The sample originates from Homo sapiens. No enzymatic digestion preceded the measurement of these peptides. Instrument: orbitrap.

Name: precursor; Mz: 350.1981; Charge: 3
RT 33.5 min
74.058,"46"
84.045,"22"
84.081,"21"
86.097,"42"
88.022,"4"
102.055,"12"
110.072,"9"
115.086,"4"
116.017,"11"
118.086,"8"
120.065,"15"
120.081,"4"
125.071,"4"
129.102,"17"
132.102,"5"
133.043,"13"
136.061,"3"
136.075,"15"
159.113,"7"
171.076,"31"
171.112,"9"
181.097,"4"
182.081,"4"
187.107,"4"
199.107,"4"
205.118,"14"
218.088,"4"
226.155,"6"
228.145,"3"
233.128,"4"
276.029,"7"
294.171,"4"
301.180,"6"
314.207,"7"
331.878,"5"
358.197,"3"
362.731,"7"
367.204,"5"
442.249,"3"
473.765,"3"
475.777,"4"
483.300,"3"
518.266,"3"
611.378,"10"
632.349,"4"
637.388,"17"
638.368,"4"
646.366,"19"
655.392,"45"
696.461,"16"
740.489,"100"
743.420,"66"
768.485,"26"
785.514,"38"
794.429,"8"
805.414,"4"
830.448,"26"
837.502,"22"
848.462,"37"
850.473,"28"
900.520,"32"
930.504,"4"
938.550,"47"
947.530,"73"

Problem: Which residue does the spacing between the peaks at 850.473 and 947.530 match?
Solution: The gap amounts to 97.057; the matching residue is proline (P) at residue mass 97.053.

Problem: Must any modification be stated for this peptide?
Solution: No, none.

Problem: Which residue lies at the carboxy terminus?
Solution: It is valine (V).

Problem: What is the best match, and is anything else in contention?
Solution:
1. TPYRTPKSV | confident, 99%

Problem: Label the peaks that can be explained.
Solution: 118.086 [y1]; 205.118 [y2]; 850.473 [y7]; 947.530 [y8]; 199.107 [b2]; 518.266 [b4]; 187.107 [y2-H2O]; 930.504 [y8-NH3]; 181.097 [b2-H2O]; 171.112 [a2]; 84.081 [immonium K-NH3]; 136.075 [immonium Y]